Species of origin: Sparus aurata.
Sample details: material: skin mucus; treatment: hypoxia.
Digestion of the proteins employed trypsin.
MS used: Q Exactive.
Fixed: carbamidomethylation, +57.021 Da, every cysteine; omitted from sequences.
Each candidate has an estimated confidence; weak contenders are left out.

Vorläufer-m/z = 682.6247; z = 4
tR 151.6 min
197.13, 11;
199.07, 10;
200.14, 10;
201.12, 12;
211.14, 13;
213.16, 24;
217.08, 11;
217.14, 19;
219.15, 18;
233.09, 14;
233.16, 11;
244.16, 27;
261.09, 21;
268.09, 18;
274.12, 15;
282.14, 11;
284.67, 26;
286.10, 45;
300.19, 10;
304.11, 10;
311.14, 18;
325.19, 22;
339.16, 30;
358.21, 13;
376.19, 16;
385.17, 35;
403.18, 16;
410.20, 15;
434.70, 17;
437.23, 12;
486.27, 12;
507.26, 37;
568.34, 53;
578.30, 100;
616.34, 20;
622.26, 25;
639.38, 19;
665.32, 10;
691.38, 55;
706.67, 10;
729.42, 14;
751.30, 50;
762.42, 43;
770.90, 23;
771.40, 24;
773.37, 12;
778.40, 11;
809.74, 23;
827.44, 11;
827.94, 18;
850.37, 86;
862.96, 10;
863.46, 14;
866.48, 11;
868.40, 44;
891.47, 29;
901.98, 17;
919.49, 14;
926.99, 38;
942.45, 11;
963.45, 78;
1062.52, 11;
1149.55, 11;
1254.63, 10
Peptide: VLSWIPSHNHQLQLAGALAIANFAR (99%)
Molecular formula: C125H195N37O32 | Precursor mass error: -2.6 ppm | Share of listed intensity explained: 31% | Backbone bonds with an ion: 12 of 24 | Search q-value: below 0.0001 | Neutral mass: 2726.470 Da | Stretches of unproven order: V1-L2, I5-Q13, N22-R25
Annotation: 507.26 y4 | 578.30 y5 +A | 691.38 y6 +I | 762.42 y7 +A | 213.16 b2 +VL | 300.19 b3 +S | 486.27 b4 +W | 770.90 b13²⁺ | 827.44 b14²⁺ +L | 862.96 b15²⁺ +A | 891.47 b16²⁺ +G | 926.99 b17²⁺ +A | 376.19 y3-NH3 | 771.40 b13²⁺ 13C | 827.94 b14²⁺ 13C | 863.46 b15²⁺ 13C